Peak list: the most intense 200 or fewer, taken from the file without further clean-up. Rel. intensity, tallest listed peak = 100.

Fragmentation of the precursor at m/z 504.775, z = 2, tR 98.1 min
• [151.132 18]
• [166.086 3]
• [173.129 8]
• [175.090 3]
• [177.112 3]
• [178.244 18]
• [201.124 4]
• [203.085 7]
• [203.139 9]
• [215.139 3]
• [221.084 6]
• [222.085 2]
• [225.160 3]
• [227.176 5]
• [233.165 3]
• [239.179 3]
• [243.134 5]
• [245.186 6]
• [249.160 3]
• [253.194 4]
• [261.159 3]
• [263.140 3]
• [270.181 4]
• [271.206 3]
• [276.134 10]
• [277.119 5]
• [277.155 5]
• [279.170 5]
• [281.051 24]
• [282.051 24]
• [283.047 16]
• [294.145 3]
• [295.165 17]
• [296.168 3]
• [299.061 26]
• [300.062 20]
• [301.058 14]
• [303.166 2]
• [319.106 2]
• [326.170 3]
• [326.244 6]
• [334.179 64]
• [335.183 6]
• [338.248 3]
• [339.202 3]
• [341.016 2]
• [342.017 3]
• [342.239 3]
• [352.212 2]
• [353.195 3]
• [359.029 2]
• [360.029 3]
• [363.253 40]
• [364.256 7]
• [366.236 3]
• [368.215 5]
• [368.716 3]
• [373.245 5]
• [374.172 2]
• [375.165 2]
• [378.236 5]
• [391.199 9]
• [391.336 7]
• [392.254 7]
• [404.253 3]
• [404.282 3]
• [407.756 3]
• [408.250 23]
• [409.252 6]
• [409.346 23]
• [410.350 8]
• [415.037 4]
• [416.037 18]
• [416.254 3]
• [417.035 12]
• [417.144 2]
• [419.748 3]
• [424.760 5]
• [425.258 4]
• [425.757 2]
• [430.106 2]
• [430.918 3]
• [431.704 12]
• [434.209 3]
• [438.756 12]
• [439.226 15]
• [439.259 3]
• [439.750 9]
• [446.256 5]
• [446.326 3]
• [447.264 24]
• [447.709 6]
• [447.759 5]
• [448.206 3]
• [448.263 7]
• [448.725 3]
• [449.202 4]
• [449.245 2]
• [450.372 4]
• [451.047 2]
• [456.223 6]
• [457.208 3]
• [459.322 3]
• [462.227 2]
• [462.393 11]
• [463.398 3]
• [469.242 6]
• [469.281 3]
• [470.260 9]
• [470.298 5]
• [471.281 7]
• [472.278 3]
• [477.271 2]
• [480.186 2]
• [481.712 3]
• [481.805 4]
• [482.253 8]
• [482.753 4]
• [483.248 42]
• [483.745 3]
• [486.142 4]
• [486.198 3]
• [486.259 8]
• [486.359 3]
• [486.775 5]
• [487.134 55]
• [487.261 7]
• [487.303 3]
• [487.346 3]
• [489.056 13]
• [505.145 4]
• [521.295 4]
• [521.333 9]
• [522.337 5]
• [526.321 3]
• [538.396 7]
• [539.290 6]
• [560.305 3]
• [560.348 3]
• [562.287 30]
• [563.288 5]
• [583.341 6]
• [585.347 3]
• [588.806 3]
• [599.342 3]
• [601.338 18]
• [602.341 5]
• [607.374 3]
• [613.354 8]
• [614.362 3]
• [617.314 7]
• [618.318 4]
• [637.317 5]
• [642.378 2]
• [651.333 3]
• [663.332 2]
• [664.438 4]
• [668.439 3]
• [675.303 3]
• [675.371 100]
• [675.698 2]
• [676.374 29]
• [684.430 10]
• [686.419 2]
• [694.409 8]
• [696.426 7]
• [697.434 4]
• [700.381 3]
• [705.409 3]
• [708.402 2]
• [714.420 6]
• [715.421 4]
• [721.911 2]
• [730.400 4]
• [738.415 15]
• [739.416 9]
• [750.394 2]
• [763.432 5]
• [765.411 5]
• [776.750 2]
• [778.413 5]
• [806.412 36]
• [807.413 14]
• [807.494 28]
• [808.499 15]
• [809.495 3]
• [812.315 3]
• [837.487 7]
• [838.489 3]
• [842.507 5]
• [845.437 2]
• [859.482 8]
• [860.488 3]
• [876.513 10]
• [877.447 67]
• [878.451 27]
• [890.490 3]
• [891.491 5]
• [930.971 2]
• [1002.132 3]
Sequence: YLGDLIMAL, 99%
Elemental formula: C47H77N9O13S
Theoretical neutral mass: 1007.5362 Da
Cleavages seen: 7 of 8
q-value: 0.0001
Matched peaks: 203.139 y(2) | 249.160 a(2) | 277.155 b(2) | 334.179 b(3) | 335.183 b(3) iso1 | 447.264 y(4) | 449.202 b(4) | 560.348 y(5) | 562.287 b(5) | 563.288 b(5) iso1 | 675.371 b(6) | 676.374 b(6) iso1 | 778.413 a(7) | 806.412 b(7) | 807.413 b(7) iso1 | 877.447 b(8) | 878.451 b(8) iso1

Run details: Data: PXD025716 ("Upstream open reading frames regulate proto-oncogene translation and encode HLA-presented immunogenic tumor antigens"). The sample was obtained from Homo sapiens. Digestion enzyme: none used. The fragments were produced by CID.